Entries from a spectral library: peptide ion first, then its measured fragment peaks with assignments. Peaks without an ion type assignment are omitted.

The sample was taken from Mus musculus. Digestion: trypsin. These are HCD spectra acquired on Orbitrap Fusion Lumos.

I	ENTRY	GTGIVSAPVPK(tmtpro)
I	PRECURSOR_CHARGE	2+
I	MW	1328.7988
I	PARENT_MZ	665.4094
169.134 ... 3 [internal-PV-CO]
197.128 ... 3 [internal-PV]
198.087 ... 4 [b3-H2O]
301.187 ... 8 [a4]
305.215 ... 3 [intact tag]
329.181 ... 5 [b4]
355.196 ... 2 [internal-VSAP]
451.320 ... 8 [y1]
548.373 ... 100 [y2]
568.307 ... 4 [b7-H2O]
647.443 ... 3 [y3]
744.495 ... 28 [y4]
815.532 ... 3 [y5]
902.564 ... 6 [y6]
Conf.: very high